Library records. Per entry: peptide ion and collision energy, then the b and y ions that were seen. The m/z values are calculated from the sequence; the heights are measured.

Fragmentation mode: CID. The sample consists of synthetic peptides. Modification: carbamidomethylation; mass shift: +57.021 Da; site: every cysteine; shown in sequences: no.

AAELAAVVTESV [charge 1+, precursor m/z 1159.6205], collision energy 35
mz: 456.245, int: 30 b5
mz: 527.282, int: 75 b6
mz: 626.351, int: 418 b7
mz: 633.345, int: 30 y6
mz: 704.383, int: 30 y7
mz: 725.419, int: 642 b8
mz: 826.467, int: 269 b9
mz: 955.509, int: 612 b10
mz: 1042.542, int: 1000 b11

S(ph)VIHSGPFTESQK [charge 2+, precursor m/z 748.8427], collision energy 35
mz: 275.171, int: 10 y2
mz: 362.203, int: 120 y3
mz: 380.158, int: 30 b3
mz: 491.246, int: 50 y4
mz: 517.217, int: 80 b4
mz: 559.267, int: 1000 y10++
mz: 568.245, int: 10 b10++
mz: 592.294, int: 70 y5
mz: 604.249, int: 50 b5
mz: 615.809, int: 280 y11++
mz: 661.271, int: 60 b6
mz: 665.344, int: 190 y12++
mz: 675.790, int: 20 b12++
mz: 739.362, int: 280 y6
mz: 836.415, int: 150 y7
mz: 893.436, int: 320 y8
mz: 905.392, int: 30 b8
mz: 980.468, int: 410 y9
mz: 1006.439, int: 20 b9
mz: 1117.527, int: 260 y10
mz: 1135.482, int: 60 b10
mz: 1222.514, int: 10 b11
mz: 1350.573, int: 30 b12

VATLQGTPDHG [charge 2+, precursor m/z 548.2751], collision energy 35
mz: 171.113, int: 45 b2
mz: 213.098, int: 56 y2
mz: 272.160, int: 191 b3
mz: 328.125, int: 11 y3
mz: 356.156, int: 79 y7++
mz: 385.245, int: 157 b4
mz: 412.698, int: 67 y8++
mz: 425.178, int: 809 y4
mz: 463.222, int: 551 y9++
mz: 498.741, int: 90 y10++
mz: 510.759, int: 348 b10++
mz: 513.303, int: 506 b5
mz: 526.226, int: 416 y5
mz: 570.325, int: 56 b6
mz: 583.247, int: 1000 y6
mz: 671.372, int: 281 b7
mz: 711.306, int: 562 y7
mz: 824.390, int: 191 y8
mz: 883.452, int: 22 b9
mz: 925.437, int: 270 y9
mz: 996.474, int: 22 y10

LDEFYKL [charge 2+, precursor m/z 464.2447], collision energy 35
mz: 132.102, int: 39 y1
mz: 229.118, int: 532 b2
mz: 260.197, int: 169 y2
mz: 350.189, int: 52 y5++
mz: 358.161, int: 234 b3
mz: 398.697, int: 559 b6++
mz: 407.703, int: 260 y6++
mz: 423.260, int: 299 y3
mz: 505.229, int: 104 b4
mz: 570.329, int: 403 y4
mz: 668.293, int: 273 b5
mz: 699.371, int: 1000 y5
mz: 796.388, int: 377 b6
mz: 814.398, int: 286 y6

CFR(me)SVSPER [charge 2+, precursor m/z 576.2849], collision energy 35
mz: 175.119, int: 230 y1
mz: 244.627, int: 20 y4++
mz: 304.162, int: 40 y2
mz: 308.106, int: 90 b2
mz: 332.665, int: 10 b5++
mz: 401.214, int: 150 y3
mz: 422.735, int: 90 y7++
mz: 424.708, int: 40 b7++
mz: 478.223, int: 90 b3
mz: 488.246, int: 240 y4
mz: 489.229, int: 130 b8++
mz: 496.270, int: 120 y8++
mz: 565.255, int: 70 b4
mz: 587.315, int: 140 y5
mz: 664.324, int: 160 b5
mz: 674.347, int: 580 y6
mz: 751.356, int: 510 b6
mz: 844.464, int: 10 y7
mz: 848.408, int: 10 b7
mz: 977.451, int: 1000 b8

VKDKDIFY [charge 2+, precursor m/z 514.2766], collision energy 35
mz: 182.081, int: 570 y1
mz: 228.171, int: 120 b2
mz: 293.663, int: 10 b5++
mz: 329.150, int: 350 y2
mz: 343.198, int: 50 b3
mz: 350.205, int: 10 b6++
mz: 400.695, int: 60 y6++
mz: 423.740, int: 1000 b7++
mz: 442.234, int: 70 y3
mz: 464.742, int: 360 y7++
mz: 471.293, int: 70 b4
mz: 557.261, int: 40 y4
mz: 586.320, int: 140 b5
mz: 685.356, int: 90 y5
mz: 699.404, int: 310 b6
mz: 800.383, int: 770 y6
mz: 846.472, int: 750 b7
mz: 928.477, int: 20 y7

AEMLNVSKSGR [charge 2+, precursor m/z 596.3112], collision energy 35
mz: 201.087, int: 182 b2
mz: 317.188, int: 182 y6++
mz: 319.172, int: 182 y3
mz: 332.127, int: 273 b3
mz: 374.209, int: 91 y7++
mz: 430.751, int: 182 y8++
mz: 445.212, int: 273 b4
mz: 447.267, int: 182 y4
mz: 496.271, int: 909 y9++
mz: 534.299, int: 1000 y5
mz: 559.254, int: 182 b5
mz: 560.793, int: 91 y10++
mz: 633.368, int: 455 y6
mz: 658.323, int: 182 b6
mz: 747.411, int: 727 y7
mz: 860.495, int: 273 y8
mz: 991.535, int: 364 y9